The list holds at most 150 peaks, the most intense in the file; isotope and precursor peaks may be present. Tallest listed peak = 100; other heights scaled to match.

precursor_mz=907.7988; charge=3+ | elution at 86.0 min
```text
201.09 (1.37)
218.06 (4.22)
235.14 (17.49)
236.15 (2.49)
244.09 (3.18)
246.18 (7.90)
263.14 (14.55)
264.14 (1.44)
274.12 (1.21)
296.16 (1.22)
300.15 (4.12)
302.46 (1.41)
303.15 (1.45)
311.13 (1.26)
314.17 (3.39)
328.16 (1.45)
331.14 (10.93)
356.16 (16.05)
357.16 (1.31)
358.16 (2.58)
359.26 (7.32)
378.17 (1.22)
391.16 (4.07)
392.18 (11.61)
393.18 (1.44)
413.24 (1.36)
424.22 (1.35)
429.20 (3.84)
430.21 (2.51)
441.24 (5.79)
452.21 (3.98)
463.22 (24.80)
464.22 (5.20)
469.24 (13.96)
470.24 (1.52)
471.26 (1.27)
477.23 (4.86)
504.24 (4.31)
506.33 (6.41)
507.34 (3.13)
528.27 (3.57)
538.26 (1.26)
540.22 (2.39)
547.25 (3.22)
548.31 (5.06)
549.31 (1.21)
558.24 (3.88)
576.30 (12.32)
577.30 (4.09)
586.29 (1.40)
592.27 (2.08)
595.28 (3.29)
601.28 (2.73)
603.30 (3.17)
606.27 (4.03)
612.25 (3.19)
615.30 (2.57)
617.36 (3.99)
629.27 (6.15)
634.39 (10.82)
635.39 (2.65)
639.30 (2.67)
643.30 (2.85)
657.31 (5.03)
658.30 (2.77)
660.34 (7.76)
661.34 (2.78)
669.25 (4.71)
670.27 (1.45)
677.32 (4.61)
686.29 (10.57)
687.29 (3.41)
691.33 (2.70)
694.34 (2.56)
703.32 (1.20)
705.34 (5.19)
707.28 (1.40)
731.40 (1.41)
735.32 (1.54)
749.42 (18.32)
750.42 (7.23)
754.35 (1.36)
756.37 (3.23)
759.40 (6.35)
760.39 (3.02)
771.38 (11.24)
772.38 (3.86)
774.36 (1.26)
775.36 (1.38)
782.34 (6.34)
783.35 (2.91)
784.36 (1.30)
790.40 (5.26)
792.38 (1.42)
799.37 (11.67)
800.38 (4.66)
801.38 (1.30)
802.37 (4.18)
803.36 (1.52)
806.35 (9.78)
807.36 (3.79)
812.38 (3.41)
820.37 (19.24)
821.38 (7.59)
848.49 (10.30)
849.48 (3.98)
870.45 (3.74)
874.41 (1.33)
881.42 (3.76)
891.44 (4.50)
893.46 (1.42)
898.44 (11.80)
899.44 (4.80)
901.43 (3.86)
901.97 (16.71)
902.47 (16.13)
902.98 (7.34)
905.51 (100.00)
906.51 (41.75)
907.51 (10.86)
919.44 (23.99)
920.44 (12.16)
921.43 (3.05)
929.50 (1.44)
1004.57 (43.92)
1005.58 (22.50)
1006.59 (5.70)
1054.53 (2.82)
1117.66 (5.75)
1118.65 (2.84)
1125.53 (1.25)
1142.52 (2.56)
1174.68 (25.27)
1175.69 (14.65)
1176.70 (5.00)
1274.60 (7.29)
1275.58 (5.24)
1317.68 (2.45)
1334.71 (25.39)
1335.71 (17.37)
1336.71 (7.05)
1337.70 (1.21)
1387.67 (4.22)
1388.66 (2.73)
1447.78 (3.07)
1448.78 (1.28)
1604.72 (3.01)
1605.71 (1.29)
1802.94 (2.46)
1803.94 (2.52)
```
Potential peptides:
1) YVEAIEDVPSGNIC(+57.02)GLVGVDQFLVK (high)
Chemical formula: C122H193N29O39S
Monoisotopic mass: 2720.3731 Da
Backbone bonds with an ion: 19 of 24
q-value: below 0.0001
Residues the ladder does not order: Y1-V2, P9-N12, V24-K25
Peaks accounted for: {"246.18": "y2", "359.26": "y3", "506.33": "y4", "634.39": "y5", "749.42": "y6", "848.49": "y7", "905.51": "y8", "1004.57": "y9", "1117.66": "y10", "1174.68": "y11", "1334.71": "y12", "1447.78": "y13", "1802.94": "y17", "901.97": "y17++", "263.14": "b2", "392.18": "b3", "463.22": "b4", "576.30": "b5", "705.34": "b6", "820.37": "b7", "919.44": "b8", "1274.60": "b12", "1387.67": "b13", "1604.72": "b15", "617.36": "y5-NH3", "1317.68": "y12-NH3", "893.46": "y17-NH3++", "802.37": "b7-H2O", "901.43": "b8-H2O", "235.14": "a2", "891.44": "a8", "201.09": "EA internal", "218.06": "C(+57.02)G internal", "244.09": "DQ internal", "274.12": "IC(+57.02) internal", "296.16": "EAI-H2O internal", "300.15": "VEA internal", "314.17": "EAI internal", "331.14": "IC(+57.02)G internal", "356.16": "PSGN internal", "358.16": "IED internal", "391.16": "DQF internal", "413.24": "VEAI internal", "429.20": "AIED internal", "430.21": "C(+57.02)GLV internal", "469.24": "PSGNI internal", "504.24": "DQFL internal", "629.27": "PSGNIC(+57.02) internal", "236.15": "a2 13C", "264.14": "b2 13C", "357.16": "PSGN internal 13C", "393.18": "b3 13C", "464.22": "b4 13C", "470.24": "PSGNI internal 13C", "507.34": "y4 13C", "577.30": "b5 13C", "635.39": "y5 13C", "750.42": "y6 13C", "821.38": "b7 13C", "902.47": "y17++ 13C", "902.98": "y17++ 13C2", "906.51": "y8 13C", "907.51": "y8 13C2", "920.44": "b8 13C", "1005.58": "y9 13C", "1006.59": "y9 13C2", "1175.69": "y11 13C", "1176.70": "y11 13C2", "1335.71": "y12 13C", "1336.71": "y12 13C2", "1448.78": "y13 13C", "1605.71": "b15 13C", "1803.94": "y17 13C"}

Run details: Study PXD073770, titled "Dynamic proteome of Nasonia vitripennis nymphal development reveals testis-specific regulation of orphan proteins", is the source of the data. Taxonomy: Nasonia vitripennis. Proteins were subjected to digestion with trypsin. These spectra were measured on Q Exactive HF.